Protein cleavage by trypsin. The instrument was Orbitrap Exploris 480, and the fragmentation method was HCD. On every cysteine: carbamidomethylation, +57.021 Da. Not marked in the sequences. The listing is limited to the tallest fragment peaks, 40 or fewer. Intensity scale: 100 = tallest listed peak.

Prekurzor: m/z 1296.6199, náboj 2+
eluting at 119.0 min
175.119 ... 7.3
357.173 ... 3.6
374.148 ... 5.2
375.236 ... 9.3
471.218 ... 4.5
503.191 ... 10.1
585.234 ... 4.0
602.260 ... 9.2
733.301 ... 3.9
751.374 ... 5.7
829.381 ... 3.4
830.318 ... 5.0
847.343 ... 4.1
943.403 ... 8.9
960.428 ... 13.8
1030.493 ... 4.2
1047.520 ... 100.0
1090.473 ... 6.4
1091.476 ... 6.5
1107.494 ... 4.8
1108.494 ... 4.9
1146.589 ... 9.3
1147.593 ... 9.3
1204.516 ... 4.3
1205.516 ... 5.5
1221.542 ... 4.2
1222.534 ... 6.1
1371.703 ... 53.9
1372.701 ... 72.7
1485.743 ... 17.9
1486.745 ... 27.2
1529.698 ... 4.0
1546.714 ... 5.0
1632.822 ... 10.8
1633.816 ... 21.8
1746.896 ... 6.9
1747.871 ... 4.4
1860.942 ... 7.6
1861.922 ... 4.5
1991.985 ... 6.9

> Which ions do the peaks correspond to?
y1 +R	175.12
y3 +SI	375.24
y6 +NFD	751.37
y9 +PAQ	1047.52
y10 +V	1146.59
y12 +PQ	1371.70
y13 +N	1485.74
y14 +F	1632.82
b3 +MNQ	374.15
b4 +E	503.19
b5 +V	602.26
b6 +M	733.30
b7 +N	847.34
b8 +L	960.43
b9 +F	1107.49
b10 +N	1221.54
y9-NH3	1030.49
b5-NH3	585.23
b7-NH3	830.32
b8-NH3	943.40
b9-NH3	1090.47
b10-NH3	1204.52
int(NQEV)	471.22
b9-NH3 iso1	1091.48
b9 iso1	1108.49
y10 iso1	1147.59
b10-NH3 iso1	1205.52
y12 iso1	1372.70
y13 iso1	1486.75

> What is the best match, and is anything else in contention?
MNQEVMNLFNPQVPAQNFDSIR
Reliability: 0.99

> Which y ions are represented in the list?
y1, y3, y6, y9, y10, y12, y13 and y14.